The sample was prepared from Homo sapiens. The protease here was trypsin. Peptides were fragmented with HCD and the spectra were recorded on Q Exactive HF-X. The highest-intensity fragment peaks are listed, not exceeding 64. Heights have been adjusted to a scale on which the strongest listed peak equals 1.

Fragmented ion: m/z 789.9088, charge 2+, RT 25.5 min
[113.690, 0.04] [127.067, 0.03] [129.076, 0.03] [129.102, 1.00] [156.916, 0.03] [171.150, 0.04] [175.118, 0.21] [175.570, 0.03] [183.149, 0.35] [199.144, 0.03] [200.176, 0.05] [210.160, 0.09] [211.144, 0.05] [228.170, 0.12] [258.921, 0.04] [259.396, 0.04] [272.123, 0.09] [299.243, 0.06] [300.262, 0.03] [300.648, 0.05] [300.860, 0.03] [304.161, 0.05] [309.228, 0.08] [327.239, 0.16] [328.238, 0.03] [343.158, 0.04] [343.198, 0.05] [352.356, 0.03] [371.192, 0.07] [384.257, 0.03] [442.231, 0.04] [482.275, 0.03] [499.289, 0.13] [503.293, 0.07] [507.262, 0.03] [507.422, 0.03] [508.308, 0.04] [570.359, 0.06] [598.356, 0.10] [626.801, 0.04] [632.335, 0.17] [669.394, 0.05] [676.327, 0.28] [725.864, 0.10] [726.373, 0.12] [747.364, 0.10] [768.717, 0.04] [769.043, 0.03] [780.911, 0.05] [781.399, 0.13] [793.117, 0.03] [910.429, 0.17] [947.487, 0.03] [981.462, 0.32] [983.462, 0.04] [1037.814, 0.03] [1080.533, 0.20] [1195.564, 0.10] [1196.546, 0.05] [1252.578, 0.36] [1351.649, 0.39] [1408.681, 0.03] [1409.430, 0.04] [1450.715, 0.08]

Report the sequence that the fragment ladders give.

Precursor m/z 789.9088, charge 2+, neutral mass 1577.803 Da.

y series, reading in from the C-terminus, initial value water plus a proton (19.018):
y1 175.118: +156.100 = R
y2 304.161: +129.043 = E
y4 503.293: +199.132 = a mass that would fit A + K
y5 632.335: +129.042 = E
y6 747.364: +115.029 = D
y7 910.429: +163.065 = Y
y8 981.462: +71.033 = A
y9 1080.533: +99.071 = V
y10 1195.564: +115.031 = D
y11 1252.578: +57.014 = G
y12 1351.649: +99.071 = V
y13 1450.715: +99.066 = V
Gap from the last y ion to MH+: 128.10 = K

b ladder as read from the N-terminus, with a proton (1.007) as the base:
b2 228.170: +227.163 = a mass that would fit K + V
b3 327.239: +99.069 = V
b4 384.257: +57.018 = G
b5 499.289: +115.032 = D
b6 598.356: +99.067 = V
b7 669.394: +71.038 = A
b9 947.487: +278.093 = a mass that would fit D + Y, or F + M, or M + M(+15.99)

Result: KVVGDVAYDE<199.132>ER, incomplete where a mass is shown.

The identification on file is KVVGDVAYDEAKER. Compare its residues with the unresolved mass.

199.132 Da is AK, whose residues add up to 199.132.
Total: 1577.805 Da calculated, 1577.803 Da from the precursor.

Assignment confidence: confident, 99%
Identified fragments: 1351.649 y12, 1252.578 y11, 981.462 y8, 676.327 y12++, 175.118 y1, 1080.533 y9, 632.335 y5, 910.429 y7, 327.239 b3, 781.399 p-NH3++, 499.289 b5, 228.170 b2, 725.864 y13++, 598.356 b6, 1195.564 y10, 747.364 y6, 210.160 b2-H2O, 272.123 internal VGD, 1450.715 y13, 309.228 b3-H2O, 371.192 internal VVGD, 503.293 y4, 299.243 a3, 570.359 a6, 211.144 b2-NH3, 669.394 b7, 200.176 a2, 780.911 p-H2O++, 304.161 y2, 171.150 internal VV-CO, 626.801 y11++, 947.487 b9, 199.144 internal VV, 384.257 b4